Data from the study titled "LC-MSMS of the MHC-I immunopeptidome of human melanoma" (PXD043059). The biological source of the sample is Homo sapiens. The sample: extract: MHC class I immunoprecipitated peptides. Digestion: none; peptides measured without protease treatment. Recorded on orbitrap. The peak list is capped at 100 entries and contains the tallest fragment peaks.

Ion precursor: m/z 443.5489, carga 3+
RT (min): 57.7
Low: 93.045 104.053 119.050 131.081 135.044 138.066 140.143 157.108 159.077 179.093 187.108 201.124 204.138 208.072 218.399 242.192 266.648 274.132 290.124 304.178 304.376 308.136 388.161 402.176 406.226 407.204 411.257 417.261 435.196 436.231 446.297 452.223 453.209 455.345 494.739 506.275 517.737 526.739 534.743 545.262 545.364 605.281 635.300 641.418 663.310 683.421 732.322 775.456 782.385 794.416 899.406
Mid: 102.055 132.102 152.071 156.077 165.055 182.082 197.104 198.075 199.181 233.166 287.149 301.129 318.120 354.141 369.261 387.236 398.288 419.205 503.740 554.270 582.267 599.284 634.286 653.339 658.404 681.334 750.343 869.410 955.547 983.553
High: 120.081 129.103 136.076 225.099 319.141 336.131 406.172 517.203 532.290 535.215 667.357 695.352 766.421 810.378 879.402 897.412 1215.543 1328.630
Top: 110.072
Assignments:
  182.08 y1
  319.14 y2
  406.17 y3
  535.22 y4
  634.29 y5
  534.74 y8^2
  1215.54 y9
  417.26 b3
  532.29 b4
  266.65 b4^2
  695.35 b5
  794.42 b6
  301.13 y2-H2O
  388.16 y3-H2O
  517.20 y4-H2O
  233.17 a2
  667.36 a5
  766.42 a6
  1328.63 precursor
  197.10 int. SH-CO
  225.10 int. SH
  304.18 int. FR
  336.13 int. ESH-H2O
  354.14 int. ESH
  419.21 int. FRD
  435.20 int. RDY
  453.21 int. VESH
  582.27 int. FRDY
  102.06 Imm-E
  110.07 Imm-H
  120.08 Imm-F
  136.08 Imm-Y
Proposed sequence: LFRDYVESHY
Match confidence: high, 99%
Not ruled out: none in contention
Mods: none
Elemental formula: C62H85N15O18
Precursor mass error: +3.9 ppm
Share of listed intensity explained: 66%
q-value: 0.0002
Source protein: E3 ubiquitin-protein ligase ARIH2 (ARIH2, O95376)
Residues: 214-223
Order not fixed by the main ion series: none